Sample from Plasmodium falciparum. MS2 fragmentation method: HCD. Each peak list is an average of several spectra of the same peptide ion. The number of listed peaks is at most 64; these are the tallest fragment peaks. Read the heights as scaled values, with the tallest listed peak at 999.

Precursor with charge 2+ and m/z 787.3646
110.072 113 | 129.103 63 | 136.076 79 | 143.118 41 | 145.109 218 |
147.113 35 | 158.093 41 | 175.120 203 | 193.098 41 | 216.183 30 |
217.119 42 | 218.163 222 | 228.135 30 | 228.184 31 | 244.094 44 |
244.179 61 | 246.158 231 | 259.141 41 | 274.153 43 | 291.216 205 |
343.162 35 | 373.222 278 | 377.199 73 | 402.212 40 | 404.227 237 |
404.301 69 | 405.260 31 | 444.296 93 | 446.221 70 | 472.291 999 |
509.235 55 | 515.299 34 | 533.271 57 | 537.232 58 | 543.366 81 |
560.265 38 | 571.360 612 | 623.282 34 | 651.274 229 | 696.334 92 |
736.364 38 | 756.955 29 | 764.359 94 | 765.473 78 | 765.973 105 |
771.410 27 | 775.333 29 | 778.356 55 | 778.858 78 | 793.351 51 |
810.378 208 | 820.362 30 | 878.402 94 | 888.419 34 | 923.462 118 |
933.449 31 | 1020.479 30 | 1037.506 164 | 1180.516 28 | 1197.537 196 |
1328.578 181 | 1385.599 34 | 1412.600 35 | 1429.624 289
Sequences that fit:
* [iTRAQ4plex]-TMC[Carbamidomethyl]NINYEGATR (0.99)
Chemical formula: C61[13C]3H104N19[15N]O22S2 | Cleavages seen: 9 of 11
Labelled peaks: 175.120 is y(1); 404.227 is y(4); 533.271 is y(5); 696.334 is y(6); 810.378 is y(7); 923.462 is y(8); 1037.506 is y(9); 1197.537 is y(10); 1328.578 is y(11); 246.158 is b(1); 377.199 is b(2); 537.232 is b(3); 651.274 is b(4); 764.359 is b(5); 878.402 is b(6); 158.093 is y(1)-NH3; 259.141 is y(2)-NH3; 793.351 is y(7)-NH3; 1020.479 is y(9)-NH3; 1180.516 is y(10)-NH3; 218.163 is a(1); 509.235 is a(3); 623.282 is a(4); 736.364 is a(5); 778.356 is parent-H2O²⁺; 778.858 is parent-NH3²⁺; 228.135 is int. NI; 136.076 is immonium Y; 145.109 is cleaved tag